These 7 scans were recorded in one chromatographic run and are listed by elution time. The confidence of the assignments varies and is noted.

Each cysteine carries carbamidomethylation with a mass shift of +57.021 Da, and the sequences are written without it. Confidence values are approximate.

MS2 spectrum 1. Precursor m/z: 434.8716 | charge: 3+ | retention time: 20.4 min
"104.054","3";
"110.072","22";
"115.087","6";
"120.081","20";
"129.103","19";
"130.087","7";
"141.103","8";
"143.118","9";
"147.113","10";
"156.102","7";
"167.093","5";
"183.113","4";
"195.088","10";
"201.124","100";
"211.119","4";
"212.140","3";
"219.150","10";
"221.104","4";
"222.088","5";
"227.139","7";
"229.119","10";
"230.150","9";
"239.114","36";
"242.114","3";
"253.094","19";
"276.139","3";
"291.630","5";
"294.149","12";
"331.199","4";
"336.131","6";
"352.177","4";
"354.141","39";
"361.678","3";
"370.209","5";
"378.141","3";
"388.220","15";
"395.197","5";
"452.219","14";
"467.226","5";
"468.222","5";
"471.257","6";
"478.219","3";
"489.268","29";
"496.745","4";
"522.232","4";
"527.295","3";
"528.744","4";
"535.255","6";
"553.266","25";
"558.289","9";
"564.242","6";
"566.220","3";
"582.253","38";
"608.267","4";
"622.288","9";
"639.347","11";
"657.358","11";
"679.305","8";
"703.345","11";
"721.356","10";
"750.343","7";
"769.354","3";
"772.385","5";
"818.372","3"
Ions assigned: 104.05 (Imm-M), 110.07 (Imm-H), 129.10 (y1-H2O+), 130.09 (y1-NH3+), 147.11 (y1+), 201.12 (a2+), 211.12 (internal TH-CO), 221.10 (internal TH-H2O), 229.12 (b2+), 230.15 (y2-CH4SO+), 239.11 (internal TH), 253.09 (internal HD), 276.14 (y2-H2O+), 291.63 (b5++), 294.15 (y2+), 331.20 (y3-CH4SO+), 336.13 (internal THD-H2O), 352.18 (y7-H2O++), 354.14 (internal THD), 388.22 (y4-CH4SO+), 395.20 (y3+), 452.22 (y4+), 467.23 (b4+), 478.22 (y9-H2O++), 489.27 (y5-CH4SO+), 528.74 (y10-H2O++), 535.26 (y5-H2O+), 553.27 (y5+), 564.24 (b5-H2O+), 582.25 (b5+), 657.36 (y7-CH4SO+), 679.31 (b6+), 703.35 (y7-H2O+), 721.36 (y7+), 750.34 (b7+), 772.39 (y8-CH4SO+), 818.37 (y8-H2O+)
Ranked matches:
* DITHDPATGTM(+15.99)K | 0.99

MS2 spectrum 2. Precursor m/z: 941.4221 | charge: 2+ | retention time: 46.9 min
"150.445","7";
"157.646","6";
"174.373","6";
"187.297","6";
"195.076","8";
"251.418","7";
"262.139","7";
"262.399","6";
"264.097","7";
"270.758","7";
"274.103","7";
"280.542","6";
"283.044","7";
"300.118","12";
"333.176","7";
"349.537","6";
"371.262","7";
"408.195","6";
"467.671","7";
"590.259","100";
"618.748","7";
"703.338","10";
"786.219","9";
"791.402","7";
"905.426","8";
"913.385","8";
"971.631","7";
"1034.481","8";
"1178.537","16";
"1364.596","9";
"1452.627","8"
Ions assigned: 262.14 (y2+), 274.10 (internal SGE), 300.12 (b3-H2O+), 333.18 (y3+), 590.26 (y5+), 703.34 (y6+), 1034.48 (y9+), 1178.54 (y11+), 1364.60 (y13+)
Ranked matches:
* ETSISGEGSETTIPCADK | 0.90

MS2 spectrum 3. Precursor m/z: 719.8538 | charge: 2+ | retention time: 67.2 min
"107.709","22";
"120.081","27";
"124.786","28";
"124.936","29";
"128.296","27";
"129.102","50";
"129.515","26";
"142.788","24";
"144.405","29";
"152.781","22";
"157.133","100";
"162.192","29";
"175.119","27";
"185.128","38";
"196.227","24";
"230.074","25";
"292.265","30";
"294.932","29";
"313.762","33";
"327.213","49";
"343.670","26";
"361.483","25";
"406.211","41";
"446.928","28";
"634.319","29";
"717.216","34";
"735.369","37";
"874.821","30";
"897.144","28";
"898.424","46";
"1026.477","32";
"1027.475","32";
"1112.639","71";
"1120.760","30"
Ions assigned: 129.10 (y1-H2O+), 157.13 (a2+), 185.13 (b2+), 406.21 (y3+), 634.32 (y5+), 735.37 (y6+), 898.42 (y7+), 1026.48 (y9+), 1027.48 (y9+ 13C)
Ranked matches:
* ALNNGAYTDLMQK | 0.99

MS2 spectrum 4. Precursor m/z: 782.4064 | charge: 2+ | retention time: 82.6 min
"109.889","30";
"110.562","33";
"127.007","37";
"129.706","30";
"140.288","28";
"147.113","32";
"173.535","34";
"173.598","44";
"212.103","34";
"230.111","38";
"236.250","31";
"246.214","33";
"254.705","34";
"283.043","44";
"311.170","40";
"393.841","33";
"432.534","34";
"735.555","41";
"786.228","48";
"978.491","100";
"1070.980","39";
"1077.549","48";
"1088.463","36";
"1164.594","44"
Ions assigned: 147.11 (y1+), 212.10 (b3-H2O+), 230.11 (b3+), 311.17 (b4-H2O+), 978.49 (y9+), 1077.55 (y10+), 1164.59 (y11+)
Ranked matches:
* AASVASVGSVCDLSLK | 0.90

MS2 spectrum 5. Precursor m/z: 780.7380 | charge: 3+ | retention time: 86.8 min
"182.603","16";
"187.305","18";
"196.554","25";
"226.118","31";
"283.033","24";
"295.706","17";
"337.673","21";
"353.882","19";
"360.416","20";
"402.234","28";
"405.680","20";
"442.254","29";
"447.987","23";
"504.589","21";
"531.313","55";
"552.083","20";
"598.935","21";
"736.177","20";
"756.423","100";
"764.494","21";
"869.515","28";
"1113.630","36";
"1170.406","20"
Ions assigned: 226.12 (b3-H2O+), 531.31 (y5+), 756.42 (y7+), 869.52 (y8+), 1113.63 (y10+)
Ranked matches:
* GSVNKPQCEINPFLPQPSSLK | 0.60

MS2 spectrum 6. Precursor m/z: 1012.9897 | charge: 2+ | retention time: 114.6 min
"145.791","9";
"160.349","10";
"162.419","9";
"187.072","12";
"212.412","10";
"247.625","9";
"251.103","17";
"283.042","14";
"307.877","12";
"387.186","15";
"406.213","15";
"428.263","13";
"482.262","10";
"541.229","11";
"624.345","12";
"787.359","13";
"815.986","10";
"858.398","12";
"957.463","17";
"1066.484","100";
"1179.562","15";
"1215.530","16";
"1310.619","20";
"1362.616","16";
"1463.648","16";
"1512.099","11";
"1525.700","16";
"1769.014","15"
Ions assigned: 187.07 (b2+), 387.19 (b4+), 406.21 (y3+), 482.26 (b5-H2O+), 1066.48 (y9+), 1179.56 (y10+), 1310.62 (y11+), 1525.70 (y13+)
Ranked matches:
* GEVTLSQMIP(+15.99)AFEAECVK | 0.75
* GEVTLSQM(+15.99)IPAFEAECVK | 0.15
Positional isomers that this scan does not fully resolve.

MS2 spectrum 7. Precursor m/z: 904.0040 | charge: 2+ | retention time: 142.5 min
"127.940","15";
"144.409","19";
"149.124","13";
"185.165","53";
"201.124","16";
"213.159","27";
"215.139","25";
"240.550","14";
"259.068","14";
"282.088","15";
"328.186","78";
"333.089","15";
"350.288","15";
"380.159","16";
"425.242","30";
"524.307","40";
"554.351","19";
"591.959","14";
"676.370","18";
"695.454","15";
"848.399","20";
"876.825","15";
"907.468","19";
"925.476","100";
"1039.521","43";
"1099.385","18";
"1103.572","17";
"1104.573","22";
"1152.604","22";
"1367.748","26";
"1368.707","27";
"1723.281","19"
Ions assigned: 185.17 (a2+), 213.16 (b2+), 215.14 (internal IT), 328.19 (b3+), 524.31 (b5-H2O+), 907.47 (y8-H2O+), 925.48 (y8+), 1039.52 (y9+), 1152.60 (y10+)
Ranked matches:
* VLDITLINPGQTFTFK | 0.90

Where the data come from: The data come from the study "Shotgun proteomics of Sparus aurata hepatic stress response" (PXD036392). This sample is of Sparus aurata origin. Proteins were proteolysed with trypsin. Spectra from Q Exactive.